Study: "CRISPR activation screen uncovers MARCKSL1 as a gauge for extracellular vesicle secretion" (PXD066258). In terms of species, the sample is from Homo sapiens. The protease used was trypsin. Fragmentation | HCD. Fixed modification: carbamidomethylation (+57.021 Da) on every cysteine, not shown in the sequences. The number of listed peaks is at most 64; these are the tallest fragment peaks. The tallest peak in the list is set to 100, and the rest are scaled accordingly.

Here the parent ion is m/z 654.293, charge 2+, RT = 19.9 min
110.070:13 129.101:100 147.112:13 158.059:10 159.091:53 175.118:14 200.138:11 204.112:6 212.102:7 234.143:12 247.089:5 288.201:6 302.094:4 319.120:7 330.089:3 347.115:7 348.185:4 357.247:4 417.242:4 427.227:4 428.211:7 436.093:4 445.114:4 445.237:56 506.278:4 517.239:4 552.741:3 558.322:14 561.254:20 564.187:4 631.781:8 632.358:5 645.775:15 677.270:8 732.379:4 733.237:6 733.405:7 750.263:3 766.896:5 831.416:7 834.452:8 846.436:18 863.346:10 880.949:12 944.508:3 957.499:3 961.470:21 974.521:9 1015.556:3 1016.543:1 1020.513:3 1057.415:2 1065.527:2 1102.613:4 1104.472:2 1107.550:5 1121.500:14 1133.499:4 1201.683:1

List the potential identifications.
WCDCKLPNSK
Estimated confidence: almost certain, 99%

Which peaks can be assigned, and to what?
m/z 147.112: y1
m/z 234.143: y2
m/z 348.185: y3
m/z 445.237: y4
m/z 558.322: y5
m/z 846.436: y7
m/z 961.470: y8
m/z 1121.500: y9
m/z 561.254: y9²⁺
m/z 347.115: b2
m/z 750.263: b5
m/z 863.346: b6
m/z 129.101: y1-H2O
m/z 427.227: y4-H2O
m/z 428.211: y4-NH3
m/z 1104.472: y9-NH3
m/z 552.741: y9-NH3²⁺
m/z 733.237: b5-NH3
m/z 1057.415: b8-NH3
m/z 319.120: a2
m/z 645.775: precursor-NH3²⁺
m/z 212.102: int(PN)
m/z 436.093: int(CDC)
m/z 517.239: int(DCKL)
m/z 564.187: int(CDCK)
m/z 159.091: W immonium

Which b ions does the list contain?
b2, b5 and b6.

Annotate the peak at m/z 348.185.
The peak at m/z 348.185 is assigned to y3, which represents the last 3 residues (NSK), charge 1+.

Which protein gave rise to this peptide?
TAR DNA-binding protein 43 (TARDBP, Q13148), residues 172 to 181.

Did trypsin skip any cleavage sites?
Missed after K5; count 1.